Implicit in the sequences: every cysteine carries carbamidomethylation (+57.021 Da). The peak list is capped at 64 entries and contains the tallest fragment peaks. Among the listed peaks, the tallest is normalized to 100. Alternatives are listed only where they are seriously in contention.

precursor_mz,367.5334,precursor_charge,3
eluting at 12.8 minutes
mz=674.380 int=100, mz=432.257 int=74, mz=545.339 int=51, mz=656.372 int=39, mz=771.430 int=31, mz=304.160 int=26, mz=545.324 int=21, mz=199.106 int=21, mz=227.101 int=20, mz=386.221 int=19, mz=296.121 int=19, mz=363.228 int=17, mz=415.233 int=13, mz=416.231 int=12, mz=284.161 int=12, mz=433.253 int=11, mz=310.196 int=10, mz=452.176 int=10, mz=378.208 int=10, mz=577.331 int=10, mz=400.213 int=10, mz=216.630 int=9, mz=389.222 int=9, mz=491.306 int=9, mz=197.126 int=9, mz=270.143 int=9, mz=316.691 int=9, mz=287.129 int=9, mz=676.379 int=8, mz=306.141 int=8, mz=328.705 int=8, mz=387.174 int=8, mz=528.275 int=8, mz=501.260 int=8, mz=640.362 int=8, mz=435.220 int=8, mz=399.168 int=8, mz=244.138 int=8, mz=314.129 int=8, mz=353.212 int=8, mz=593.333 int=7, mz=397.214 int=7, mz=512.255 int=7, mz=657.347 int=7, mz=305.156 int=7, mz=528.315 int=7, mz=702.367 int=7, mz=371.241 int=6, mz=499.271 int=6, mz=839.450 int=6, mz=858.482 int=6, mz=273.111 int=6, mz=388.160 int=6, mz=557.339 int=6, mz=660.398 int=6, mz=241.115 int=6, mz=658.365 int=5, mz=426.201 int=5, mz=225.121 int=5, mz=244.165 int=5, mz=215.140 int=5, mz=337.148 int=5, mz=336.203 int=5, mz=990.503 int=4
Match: ELSPELKER
Estimated probability: 99%
Could also be: none in contention
Modifications: none | Calculated mass: 1099.5873 Da | Mass error: -8.1 ppm | Bond coverage: 5 of 8 | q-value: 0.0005 | Observed mass: 1099.578 Da | Order not shown by the fragments: E1-S3, E8-R9
Ions assigned: int(PE-CO) (199.106) | a2 (215.140) | y3++ (216.630) | b2-H2O (225.121) | int(PE) (227.101) | y2 (304.160) | y6++ (386.221) | y3-NH3 (415.233) | y3 (432.257) | y4-NH3 (528.315) | y4 (545.339) | y5-H2O (656.372) | y5-NH3 (657.347) | y5 (674.380) | y6 (771.430)

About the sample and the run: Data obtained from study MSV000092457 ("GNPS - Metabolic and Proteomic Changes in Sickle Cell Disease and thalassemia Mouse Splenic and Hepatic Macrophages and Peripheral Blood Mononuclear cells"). The sample analysed here came from Mus musculus. The sample: material: spleen macrophages; health: beta-thalassemia; genotype: Hbbth3/+ (heterozygous beta1/beta2 globin deletion). The protease here was trypsin. The peptides were measured on timsTOF Pro 2.